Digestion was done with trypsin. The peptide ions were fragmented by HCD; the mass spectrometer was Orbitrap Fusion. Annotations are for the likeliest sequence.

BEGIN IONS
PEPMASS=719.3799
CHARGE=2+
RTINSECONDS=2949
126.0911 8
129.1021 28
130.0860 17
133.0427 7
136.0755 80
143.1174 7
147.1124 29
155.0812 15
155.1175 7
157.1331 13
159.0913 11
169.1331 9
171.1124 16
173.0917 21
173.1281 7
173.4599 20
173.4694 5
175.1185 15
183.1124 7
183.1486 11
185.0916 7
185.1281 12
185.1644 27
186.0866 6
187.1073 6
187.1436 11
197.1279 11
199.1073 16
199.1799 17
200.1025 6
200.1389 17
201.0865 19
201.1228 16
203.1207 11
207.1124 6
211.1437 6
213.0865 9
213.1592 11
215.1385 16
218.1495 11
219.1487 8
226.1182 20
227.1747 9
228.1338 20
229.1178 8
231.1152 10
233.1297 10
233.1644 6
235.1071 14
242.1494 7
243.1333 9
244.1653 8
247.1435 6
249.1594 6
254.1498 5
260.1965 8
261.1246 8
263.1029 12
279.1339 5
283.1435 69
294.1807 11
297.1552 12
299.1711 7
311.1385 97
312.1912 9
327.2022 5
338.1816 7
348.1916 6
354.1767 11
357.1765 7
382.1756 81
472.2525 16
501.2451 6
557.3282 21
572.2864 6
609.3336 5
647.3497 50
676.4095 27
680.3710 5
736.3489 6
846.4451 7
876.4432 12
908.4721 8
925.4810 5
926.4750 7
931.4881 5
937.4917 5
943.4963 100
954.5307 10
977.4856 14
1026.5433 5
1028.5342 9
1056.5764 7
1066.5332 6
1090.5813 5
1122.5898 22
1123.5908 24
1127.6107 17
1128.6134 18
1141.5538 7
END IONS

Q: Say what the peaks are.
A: y1 at 147.1124, y2 at 294.1807, y5 at 647.3497, y7 at 846.4451, y8 at 943.4963, y8 2+ at 472.2525, y9 at 1056.5764, y10 at 1127.6107, b2 at 311.1385, b3 at 382.1756, y1-H2O at 129.1021, y1-NH3 at 130.0860, y8-NH3 at 926.4750, a2 at 283.1435, a3 at 354.1767, internal PQA at 297.1552, internal YAL at 348.1916, internal PQQF at 501.2451, immonium Y at 136.0755, y10 13C at 1128.6134

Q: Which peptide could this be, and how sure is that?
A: FYALPQAPQQFK (99%)